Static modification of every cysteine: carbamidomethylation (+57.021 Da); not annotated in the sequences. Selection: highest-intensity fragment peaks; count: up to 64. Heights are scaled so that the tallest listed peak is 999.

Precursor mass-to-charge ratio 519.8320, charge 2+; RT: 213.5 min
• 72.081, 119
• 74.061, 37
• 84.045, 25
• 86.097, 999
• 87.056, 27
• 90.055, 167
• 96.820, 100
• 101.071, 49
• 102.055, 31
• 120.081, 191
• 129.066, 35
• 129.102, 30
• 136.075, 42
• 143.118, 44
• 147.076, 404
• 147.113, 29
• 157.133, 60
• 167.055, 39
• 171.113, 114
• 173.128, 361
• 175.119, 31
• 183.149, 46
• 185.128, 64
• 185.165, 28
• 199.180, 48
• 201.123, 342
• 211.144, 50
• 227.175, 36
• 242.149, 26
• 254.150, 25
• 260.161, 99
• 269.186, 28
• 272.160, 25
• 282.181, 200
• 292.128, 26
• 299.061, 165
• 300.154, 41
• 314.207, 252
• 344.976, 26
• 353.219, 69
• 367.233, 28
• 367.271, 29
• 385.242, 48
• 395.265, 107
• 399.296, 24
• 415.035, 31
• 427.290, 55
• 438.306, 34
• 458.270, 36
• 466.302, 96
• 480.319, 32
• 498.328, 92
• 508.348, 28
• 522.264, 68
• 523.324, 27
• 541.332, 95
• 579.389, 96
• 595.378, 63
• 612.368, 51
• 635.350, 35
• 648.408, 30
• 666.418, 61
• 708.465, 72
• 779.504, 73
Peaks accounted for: immonium L/I at 86.097; y1 at 90.055; y2-18 at 129.066; int. LG-28 at 143.118; y2 at 147.076; int. IA-28 at 157.133; int. LG at 171.113; a2 at 173.128; int. PL-28 at 183.149; int. IA at 185.128; int. LL-28 at 199.180; b2 at 201.123; int. PL at 211.144; int. LL at 227.175; y3-18 at 242.149; y3 at 260.161; int. IAP at 282.181; b3 at 314.207; int. APLA at 353.219; int. LIAP at 395.265; a4 at 399.296; b4 at 427.290; b5-18 at 480.319; b5 at 498.328; y6 at 541.332; b6 at 595.378; y7 at 612.368; b7 at 708.465; b8 at 779.504
What it could be: {"SLLIAPLALGA": "99%"}
Mods: none
Monoisotopic mass: 1037.6485 Da
Precursor mass error: +0.9 ppm
Matched intensity: 70%
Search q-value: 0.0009
Neutral mass: 1037.649 Da
Peptide ends: one end was not made by the enzyme
Order not shown by the fragments: S1-L2

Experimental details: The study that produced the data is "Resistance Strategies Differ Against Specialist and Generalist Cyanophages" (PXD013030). The digestion used trypsin. The peptide ions were fragmented by HCD; the mass spectrometer was Q Exactive.